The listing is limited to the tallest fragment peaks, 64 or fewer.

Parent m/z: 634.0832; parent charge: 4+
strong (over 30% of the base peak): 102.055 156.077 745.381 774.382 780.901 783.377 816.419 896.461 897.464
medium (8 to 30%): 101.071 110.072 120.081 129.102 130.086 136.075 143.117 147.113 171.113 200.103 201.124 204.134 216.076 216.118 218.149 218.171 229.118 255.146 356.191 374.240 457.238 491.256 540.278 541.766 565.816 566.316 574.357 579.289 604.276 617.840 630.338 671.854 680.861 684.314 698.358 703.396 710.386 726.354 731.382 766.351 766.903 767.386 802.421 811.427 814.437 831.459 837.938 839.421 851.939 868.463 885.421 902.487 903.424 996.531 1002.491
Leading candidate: ARLGQLRGFMETEAAAQESLGLGK
P(correct): 0.99
Mods: none
Monoisotopic mass: 2532.3119 Da
Precursor mass error: -3.2 ppm
Bonds covered: 12 of 23
Protein: Liprin-alpha-2 (Ppfia2, Q8BSS9)
Location: 844-867
Precursor neutral mass: 2532.304 Da
Stretches of unproven order: A1-M10, S19-L20, G21-L22
What each peak is:
101.071: immonium Q
102.055: immonium E
120.081: immonium F
129.102: y1-H2O
130.086: y1-NH3
147.113: y1
204.134: y2
255.146: b5-NH3^2
374.240: y4
565.816: b10^2
574.357: y6
630.338: b11^2
671.854: b12-H2O^2
680.861: b12^2
703.396: y7
745.381: b13^2
780.901: b14^2
814.437: y8-NH3
816.419: b15^2
831.459: y8
851.939: b16^2
902.487: y9

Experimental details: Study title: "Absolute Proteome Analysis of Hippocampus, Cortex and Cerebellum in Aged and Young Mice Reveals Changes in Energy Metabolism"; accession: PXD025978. The sample derives from Mus musculus. Experimental condition: strain: C57BL/10J; extract: SDS lysate, MED FASP LysC and trypsin digest. The proteins had been digested by trypsin. The measurements used Q Exactive HF as the mass spectrometer and HCD for fragmentation.